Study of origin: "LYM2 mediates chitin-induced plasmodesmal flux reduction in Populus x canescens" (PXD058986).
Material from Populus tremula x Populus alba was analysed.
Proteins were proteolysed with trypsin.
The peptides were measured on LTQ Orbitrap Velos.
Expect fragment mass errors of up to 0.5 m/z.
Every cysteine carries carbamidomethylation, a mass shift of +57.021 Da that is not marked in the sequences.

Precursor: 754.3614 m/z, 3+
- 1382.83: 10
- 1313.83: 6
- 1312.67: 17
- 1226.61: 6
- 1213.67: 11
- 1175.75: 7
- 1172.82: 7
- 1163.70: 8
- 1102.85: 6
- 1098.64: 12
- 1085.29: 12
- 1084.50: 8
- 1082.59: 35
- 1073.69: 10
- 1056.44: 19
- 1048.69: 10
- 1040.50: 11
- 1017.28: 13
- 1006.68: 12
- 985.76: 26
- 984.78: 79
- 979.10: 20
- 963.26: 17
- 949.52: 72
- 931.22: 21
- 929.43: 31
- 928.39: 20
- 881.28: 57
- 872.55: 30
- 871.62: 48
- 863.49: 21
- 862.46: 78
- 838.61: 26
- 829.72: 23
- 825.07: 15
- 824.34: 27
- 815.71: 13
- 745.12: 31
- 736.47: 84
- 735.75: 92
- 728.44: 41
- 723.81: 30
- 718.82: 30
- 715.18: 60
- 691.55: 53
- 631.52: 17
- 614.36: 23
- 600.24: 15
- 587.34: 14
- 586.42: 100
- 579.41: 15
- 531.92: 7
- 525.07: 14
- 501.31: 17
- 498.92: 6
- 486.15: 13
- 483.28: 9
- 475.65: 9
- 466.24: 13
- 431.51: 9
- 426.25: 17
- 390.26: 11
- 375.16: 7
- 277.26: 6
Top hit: GTDQVLNSPWDVSFEPVNEK (secure)
Modifications: none
Theoretical neutral mass: 2260.0648 Da
Intensity explained: 47%
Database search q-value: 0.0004
Fragment matches:
- 1382.83: 10 "?"
- 1313.83: 6 "b12+ 13C"
- 1312.67: 17 "b12+"
- 1226.61: 6 "?"
- 1213.67: 11 "b11+"
- 1175.75: 7 "?"
- 1172.82: 7 "?"
- 1163.70: 8 "y10+"
- 1102.85: 6 "y19++"
- 1098.64: 12 "b10+"
- 1085.29: 12 "?"
- 1084.50: 8 "?"
- 1082.59: 35 "?"
- 1073.69: 10 "?"
- 1056.44: 19 "?"
- 1048.69: 10 "y9+"
- 1040.50: 11 "?"
- 1017.28: 13 "?"
- 1006.68: 12 "?"
- 985.76: 26 "?"
- 984.78: 79 "b18-H2O++"
- 979.10: 20 "?"
- 963.26: 17 "?"
- 949.52: 72 "y8+"
- 931.22: 21 "?"
- 929.43: 31 "?"
- 928.39: 20 "?"
- 881.28: 57 "y15++"
- 872.55: 30 "?"
- 871.62: 48 "?"
- 863.49: 21 "y7+ 13C"
- 862.46: 78 "y7+"
- 838.61: 26 "b15++"
- 829.72: 23 "?"
- 825.07: 15 "?"
- 824.34: 27 "y14++"
- 815.71: 13 "?"
- 745.12: 31 "?"
- 736.47: 84 "?"
- 735.75: 92 "?"
- 728.44: 41 "b7+"
- 723.81: 30 "y12++"
- 718.82: 30 "?"
- 715.18: 60 "?"
- 691.55: 53 "b13-H2O++"
- 631.52: 17 "?"
- 614.36: 23 "b6+"
- 600.24: 15 "?"
- 587.34: 14 "y5+ 13C"
- 586.42: 100 "y5+"
- 579.41: 15 "?"
- 531.92: 7 "?"
- 525.07: 14 "y9++"
- 501.31: 17 "b5+"
- 498.92: 6 "?"
- 486.15: 13 "?"
- 483.28: 9 "b5-H2O+"
- 475.65: 9 "?"
- 466.24: 13 "?"
- 431.51: 9 "?"
- 426.25: 17 "?"
- 390.26: 11 "y3+"
- 375.16: 7 "?"
- 277.26: 6 "?"